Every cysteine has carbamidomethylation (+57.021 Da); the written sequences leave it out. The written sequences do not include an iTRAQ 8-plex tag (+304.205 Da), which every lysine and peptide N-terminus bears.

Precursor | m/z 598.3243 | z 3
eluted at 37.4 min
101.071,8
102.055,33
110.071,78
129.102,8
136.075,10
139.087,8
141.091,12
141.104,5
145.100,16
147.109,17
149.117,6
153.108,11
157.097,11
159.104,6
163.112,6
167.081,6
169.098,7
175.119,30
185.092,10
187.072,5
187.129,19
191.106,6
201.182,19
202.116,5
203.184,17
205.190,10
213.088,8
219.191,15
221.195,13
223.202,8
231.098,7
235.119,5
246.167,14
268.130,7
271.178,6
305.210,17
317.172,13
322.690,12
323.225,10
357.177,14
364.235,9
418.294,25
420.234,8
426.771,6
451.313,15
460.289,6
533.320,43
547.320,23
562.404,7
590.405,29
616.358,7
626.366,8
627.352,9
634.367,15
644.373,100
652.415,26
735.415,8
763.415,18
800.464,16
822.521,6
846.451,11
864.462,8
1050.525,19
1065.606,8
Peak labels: 175.119 [y1], 460.289 [y4], 547.320 [y5], 644.373 [y6], 322.690 [y6++], 800.464 [y8], 418.294 [b1], 533.320 [b2], 634.367 [b3], 763.415 [b4], 864.462 [b5], 1050.525 [b7], 271.178 [y2-NH3], 626.366 [y6-H2O], 627.352 [y6-NH3], 616.358 [b3-H2O], 846.451 [b5-H2O], 735.415 [a4], 357.177 [internal PSTA], 102.055 [imm E], 305.210 [intact tag]
Proposed sequence: LDTETEGVPSTAIR
Certainty: near certain
Alternatives: none
Modified residues: only the fixed ones
Formula: C69[13C]7H129N20[15N]O28
Precursor error: -0.6 ppm
Bond coverage: 11 of 13
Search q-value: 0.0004
Source protein: Cyclin-dependent kinase 2 (CDK2, A0A452DTW9)
Residues: 37-50
Protein's organism: Capra hircus
Observed mass: 1791.951 Da

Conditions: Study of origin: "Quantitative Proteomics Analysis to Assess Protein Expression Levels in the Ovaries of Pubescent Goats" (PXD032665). Source organism: Capra hircus. The sample: strain: Anhui white goat; material: ovary; itraq mix: prepubertal and pubertal ovaries. The enzyme used for digestion was trypsin. What were the spectra measured on? Q Exactive HF.